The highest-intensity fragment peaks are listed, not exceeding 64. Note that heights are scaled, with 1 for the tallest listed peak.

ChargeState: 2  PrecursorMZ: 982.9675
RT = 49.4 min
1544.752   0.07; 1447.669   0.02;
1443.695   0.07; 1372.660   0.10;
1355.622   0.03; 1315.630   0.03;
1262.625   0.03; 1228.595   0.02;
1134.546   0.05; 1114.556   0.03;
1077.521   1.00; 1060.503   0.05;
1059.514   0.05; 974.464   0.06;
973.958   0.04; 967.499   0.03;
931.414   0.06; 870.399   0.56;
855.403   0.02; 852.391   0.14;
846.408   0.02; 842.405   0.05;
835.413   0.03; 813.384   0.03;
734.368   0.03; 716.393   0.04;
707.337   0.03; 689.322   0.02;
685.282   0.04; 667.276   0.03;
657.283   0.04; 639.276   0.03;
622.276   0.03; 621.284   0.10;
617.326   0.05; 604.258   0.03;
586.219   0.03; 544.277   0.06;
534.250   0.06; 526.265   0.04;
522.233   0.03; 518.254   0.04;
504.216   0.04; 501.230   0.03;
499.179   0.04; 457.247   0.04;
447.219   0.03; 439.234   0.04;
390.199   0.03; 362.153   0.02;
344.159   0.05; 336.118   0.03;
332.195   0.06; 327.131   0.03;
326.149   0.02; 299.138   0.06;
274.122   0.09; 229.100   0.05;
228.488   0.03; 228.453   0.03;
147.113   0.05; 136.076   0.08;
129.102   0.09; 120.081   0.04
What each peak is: y1 +K = 147.113, y3 +NE = 390.199, y4 +Q = 518.254, y5 +V = 617.326, y6 +V = 716.393, y8 +NH = 967.499, y9 +F = 1114.556, y10 +N = 1228.595, y11 +S = 1315.630, y12 +G = 1372.660, y13 +A = 1443.695, y14 +T = 1544.752, y15 2+ +F = 846.408, b3 +AAM = 274.122, b5 +FT = 522.233, b14 = 1447.669, y1-H2O = 129.102, y4-NH3 = 501.230, y12-NH3 = 1355.622, p-H2O 2+ = 973.958, p-NH3 2+ = 974.464, imm(F) = 120.081
Best hit: AAMFTAGSNFNHVVQNEK
Confidence in the match: 0.99
Alternatives: none found
Calculated mass: 1963.9210 Da | Bonds covered: 13 of 17 | Organism: Homo sapiens

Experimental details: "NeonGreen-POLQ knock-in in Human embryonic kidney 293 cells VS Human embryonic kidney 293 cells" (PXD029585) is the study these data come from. The sample analysed here came from Homo sapiens. Conditions of this sample: strain: HEK-293T; material: nuclear extract; extract: mNeonGreen-Trap immunoprecipitation. Enzymatic digestion was performed using trypsin. MS/MS on Orbitrap Exploris 480, fragmentation by HCD.